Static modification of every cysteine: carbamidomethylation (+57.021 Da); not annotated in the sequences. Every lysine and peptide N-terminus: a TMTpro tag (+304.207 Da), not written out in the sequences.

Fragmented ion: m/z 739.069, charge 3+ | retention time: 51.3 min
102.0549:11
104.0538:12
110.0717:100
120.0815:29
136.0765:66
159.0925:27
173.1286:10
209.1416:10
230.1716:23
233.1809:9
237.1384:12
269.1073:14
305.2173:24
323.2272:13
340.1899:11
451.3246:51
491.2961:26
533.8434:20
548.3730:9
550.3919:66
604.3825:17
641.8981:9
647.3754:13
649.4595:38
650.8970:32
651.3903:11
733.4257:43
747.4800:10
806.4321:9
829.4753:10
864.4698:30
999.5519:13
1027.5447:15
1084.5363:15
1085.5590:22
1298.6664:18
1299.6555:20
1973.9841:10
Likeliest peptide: WLEMYGVDMHVVK
Reliability: high
Modifications: only the fixed ones | Formula: C90[13C]14H161N19[15N]4O25S2 | Calculated monoisotopic mass: 2214.1826 Da | Intensity explained: 69% | Backbone bonds with an ion: 10 of 12 | Source protein: Band 4.1-like protein 5 (Epb41l5, Q8BGS1) | Taxon: Mus musculus | Measured neutral mass: 2214.185 Da | Order taken from the database: V7-D8, M9-H10
Labelled peaks: 110.0717 [imm H] | 550.3919 [y2+] | 136.0765 [imm Y] | 451.3246 [y1+] | 733.4257 [b3+] | 649.4595 [y3+] | 864.4698 [b4+] | 159.0925 [imm W] | 491.2961 [b1+] | 305.2173 [cleaved tag] | 1298.6664 [b8+] | 604.3825 [b2+] | 1084.5363 [b6+] | 1027.5447 [b5+] | 269.1073 [internal-MH] | 104.0538 [imm M] | 237.1384 [internal-HV] | 102.0549 [imm E] | 209.1416 [internal-HV-CO] | 806.4321 [y11++]

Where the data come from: The sample is from Mus musculus. Sample conditions: material: medial prefrontal cortex. Proteolytic enzyme: trypsin. Instrument = Orbitrap Fusion Lumos.